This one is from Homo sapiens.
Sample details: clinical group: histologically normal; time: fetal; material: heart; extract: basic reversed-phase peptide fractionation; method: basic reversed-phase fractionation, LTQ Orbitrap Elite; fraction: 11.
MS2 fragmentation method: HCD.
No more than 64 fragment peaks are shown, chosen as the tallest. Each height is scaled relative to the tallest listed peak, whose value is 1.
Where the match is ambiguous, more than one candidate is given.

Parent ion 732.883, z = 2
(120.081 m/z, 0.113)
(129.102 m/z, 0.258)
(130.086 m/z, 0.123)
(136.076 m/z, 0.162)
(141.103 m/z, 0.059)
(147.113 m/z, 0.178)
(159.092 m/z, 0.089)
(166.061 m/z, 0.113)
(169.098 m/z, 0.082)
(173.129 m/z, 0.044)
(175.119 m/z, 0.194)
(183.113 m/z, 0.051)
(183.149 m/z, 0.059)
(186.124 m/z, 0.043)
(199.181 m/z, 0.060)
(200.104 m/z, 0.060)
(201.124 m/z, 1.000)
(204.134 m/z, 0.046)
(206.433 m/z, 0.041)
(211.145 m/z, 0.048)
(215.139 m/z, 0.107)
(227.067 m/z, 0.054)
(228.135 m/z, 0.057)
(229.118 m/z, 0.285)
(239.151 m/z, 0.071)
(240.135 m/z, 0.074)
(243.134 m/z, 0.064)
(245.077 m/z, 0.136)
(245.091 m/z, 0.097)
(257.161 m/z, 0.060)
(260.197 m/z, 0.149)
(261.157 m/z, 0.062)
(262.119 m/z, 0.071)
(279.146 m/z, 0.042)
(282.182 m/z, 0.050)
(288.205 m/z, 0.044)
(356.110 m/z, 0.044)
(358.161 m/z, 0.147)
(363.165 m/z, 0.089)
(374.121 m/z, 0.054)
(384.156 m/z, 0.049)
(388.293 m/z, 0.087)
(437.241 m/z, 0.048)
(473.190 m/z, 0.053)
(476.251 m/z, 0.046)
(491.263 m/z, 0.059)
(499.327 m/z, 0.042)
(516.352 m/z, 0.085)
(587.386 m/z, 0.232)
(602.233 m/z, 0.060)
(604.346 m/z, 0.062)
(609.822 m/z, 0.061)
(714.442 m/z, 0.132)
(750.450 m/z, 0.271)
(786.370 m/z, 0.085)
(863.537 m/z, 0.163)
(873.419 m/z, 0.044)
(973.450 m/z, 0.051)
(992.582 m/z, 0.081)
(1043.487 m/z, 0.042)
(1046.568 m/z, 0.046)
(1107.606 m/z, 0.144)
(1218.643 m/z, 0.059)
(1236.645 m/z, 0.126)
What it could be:
#1 DLEDELYAQKLK (prob. 0.99)
Mods: none; Monoisotopic mass: 1463.7508 Da; Backbone bonds with an ion: 10 of 11; Observed mass: 1463.751 Da
Fragment assignments:
ion	m/z
a2	201.124
b2	229.118
y6	750.450
y1-H2O	129.102
y5	587.386
y1	147.113
y7	863.537
imm. Y	136.076
y2	260.197
b3	358.161
y9	1107.606
internal-ED	245.077
y10	1236.645
y1-NH3	130.086
internal-LE-CO	215.139
internal-YAQ	363.165
y3	388.293
y4	516.352
y8	992.582
internal-LE	243.134
y10-H2O²⁺	609.822
b5	602.233
internal-AQ	200.104
internal-QK	257.161
y10-H2O	1218.643
internal-YAQK	491.263
internal-EDE	374.121
internal-ED-H2O	227.067
b4	473.190
internal-LYAQ	476.251
internal-EDE-H2O	356.110
y4-NH3	499.327